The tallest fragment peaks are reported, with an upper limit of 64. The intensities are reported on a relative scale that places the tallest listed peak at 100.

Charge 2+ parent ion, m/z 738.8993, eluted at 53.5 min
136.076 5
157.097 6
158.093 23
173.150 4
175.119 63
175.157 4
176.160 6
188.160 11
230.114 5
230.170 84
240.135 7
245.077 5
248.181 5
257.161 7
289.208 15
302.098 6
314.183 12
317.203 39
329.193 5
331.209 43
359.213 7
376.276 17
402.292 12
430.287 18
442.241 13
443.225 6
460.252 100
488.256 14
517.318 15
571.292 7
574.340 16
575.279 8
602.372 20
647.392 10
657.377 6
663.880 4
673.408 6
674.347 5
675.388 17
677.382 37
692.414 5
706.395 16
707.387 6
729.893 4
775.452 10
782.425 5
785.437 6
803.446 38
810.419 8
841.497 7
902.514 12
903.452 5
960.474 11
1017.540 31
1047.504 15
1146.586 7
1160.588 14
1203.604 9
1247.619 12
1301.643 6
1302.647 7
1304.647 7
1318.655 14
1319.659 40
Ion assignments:
y1+ +R: 175.12
y3+ +GV: 331.21
y4+ +E: 460.25
y5+ +D: 575.28
y6+ +V: 674.35
y8+ +TQ: 903.45
y9+ +G: 960.47
y10+ +S: 1047.50
y11+ +L: 1160.59
b1+ +(tmt)-S: 317.20
b2+ +L: 430.29
b3+ +S: 517.32
b4+ +G: 574.34
b5+ +T: 675.39
b6+ +Q: 803.45
b7+ +V: 902.51
b8+ +D: 1017.54
b9+ +E: 1146.59
b10+ +G: 1203.60
y1-NH3+: 158.09
y2-NH3+: 257.16
y3-NH3+: 314.18
y4-H2O+: 442.24
y4-NH3+: 443.23
b5-H2O+: 657.38
b6-H2O+: 785.44
a1+: 289.21
a2+: 402.29
a5+: 647.39
a6+: 775.45
parent-H2O++: 729.89
internal-GV: 157.10
internal-TQ: 230.11
internal-DE: 245.08
internal-DEG: 302.10
whole tag: 230.17
ID: (tmt)-SLSGTQVDEGVR
Certainty: confident
Molecular formula: C58[13C]4H106N17[15N]O23; Protein: Dihydropyrimidinase-related protein 3 (Dpysl3, Q62188); Location: 539-550; Species: Mus musculus; Neutral mass: 1475.784 Da; Termini: one end was not made by the enzyme

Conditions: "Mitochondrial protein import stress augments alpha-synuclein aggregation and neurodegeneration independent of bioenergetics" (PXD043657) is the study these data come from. The sample material stems from Mus musculus. Sample conditions: material: spinal cord, Triton X-100 insoluble fraction; extract: 0.5% Triton X-100 insoluble fraction. Cleavage enzyme: trypsin. Note that the instrument was Orbitrap Fusion Lumos.